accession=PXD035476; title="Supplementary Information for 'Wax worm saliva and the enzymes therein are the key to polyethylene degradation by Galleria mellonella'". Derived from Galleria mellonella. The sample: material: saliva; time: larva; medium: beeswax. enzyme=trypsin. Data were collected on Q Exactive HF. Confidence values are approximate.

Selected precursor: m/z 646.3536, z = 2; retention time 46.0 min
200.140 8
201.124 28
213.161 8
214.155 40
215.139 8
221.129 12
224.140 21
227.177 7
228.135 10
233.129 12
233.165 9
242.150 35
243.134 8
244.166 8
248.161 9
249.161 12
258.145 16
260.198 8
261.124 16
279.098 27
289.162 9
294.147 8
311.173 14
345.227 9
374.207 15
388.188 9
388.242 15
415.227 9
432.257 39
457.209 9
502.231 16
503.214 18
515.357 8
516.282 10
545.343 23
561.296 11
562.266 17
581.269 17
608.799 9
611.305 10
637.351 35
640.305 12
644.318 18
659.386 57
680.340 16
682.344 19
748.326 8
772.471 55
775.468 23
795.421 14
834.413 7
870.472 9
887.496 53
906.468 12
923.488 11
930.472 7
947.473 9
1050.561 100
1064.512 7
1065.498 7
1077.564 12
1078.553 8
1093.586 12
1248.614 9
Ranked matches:
  QLYDLNLSGIR [very strong, 99%]
Mods: none; Molecular formula: C57H94N16O18; Matched intensity: 57%; Backbone bonds with an ion: 7 of 10; From protein: Toll-like receptor 3 (LOC113509888, A0A6J1W8A9); Protein positions: 661-671; Species: Galleria mellonella
Ions assigned:
  200.140 int(LN-CO)
  201.124 int(LS)
  214.155 a2
  224.140 b2-H2O
  228.135 int(LN)
  242.150 b2
  258.145 int(LSG)
  279.098 int(YD)
  345.227 y3
  388.188 b3-NH3
  415.227 y4-NH3
  432.257 y4
  502.231 b4-H2O
  503.214 b4-NH3
  545.343 y5
  637.351 precursor-H2O^2
  659.386 y6
  772.471 y7
  870.472 y8-NH3
  887.496 y8
  930.472 b8-NH3
  1050.561 y9